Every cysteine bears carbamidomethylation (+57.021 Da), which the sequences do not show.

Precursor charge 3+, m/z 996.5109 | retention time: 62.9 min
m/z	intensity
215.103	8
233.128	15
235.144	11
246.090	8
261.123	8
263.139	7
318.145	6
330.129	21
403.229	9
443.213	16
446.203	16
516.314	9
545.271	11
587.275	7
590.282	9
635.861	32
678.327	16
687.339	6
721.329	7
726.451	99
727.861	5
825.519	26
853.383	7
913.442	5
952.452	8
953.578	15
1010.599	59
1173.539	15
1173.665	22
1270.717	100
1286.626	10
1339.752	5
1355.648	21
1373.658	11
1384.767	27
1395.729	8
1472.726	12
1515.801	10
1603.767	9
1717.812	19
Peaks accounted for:
- y3, 403.229
- y4, 516.314
- y6, 726.451
- y7, 825.519
- y8, 953.578
- y9, 1010.599
- y10, 1173.665
- y11, 1270.717
- y11^2+, 635.861
- y12, 1384.767
- y13, 1515.801
- b2, 215.103
- b3, 330.129
- b4, 443.213
- b5, 590.282
- b10, 1173.539
- b10^2+, 587.275
- b11, 1286.626
- b12, 1373.658
- b12^2+, 687.339
- b13, 1472.726
- b14, 1603.767
- b15, 1717.812
- b12-H2O, 1355.648
- b12-H2O^2+, 678.327
- b13-H2O^2+, 727.861
- PY-CO internal, 233.128
- MN internal, 246.090
- PY internal, 261.123
- PYG internal, 318.145
- PYGQ internal, 446.203
- PYGQV internal, 545.271
Candidate: DVDLFNKPEDISVMNPYGQVPILVER 0.99
PTMs: none | Calculated mass: 2986.5110 Da | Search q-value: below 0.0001 | From protein: Glutathione S-transferase (sspA, Q0K6A8) | Order not fixed by the main ion series: D1-V2, N6-D10, P21-I22, V24-R26

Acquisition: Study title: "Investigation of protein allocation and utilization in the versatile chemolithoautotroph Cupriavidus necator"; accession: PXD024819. The sample was prepared from Cupriavidus necator H16. Sample details: strain: H16 (DSM 428); genome: GCA_000009285.2; material: whole cells; setting: chemostat steady state; medium: minimal medium, ammonium limitation (fructose carbon source); dilution rate: 0.25 per hour. Enzyme used for proteolysis: trypsin. Setup: Q Exactive HF, HCD.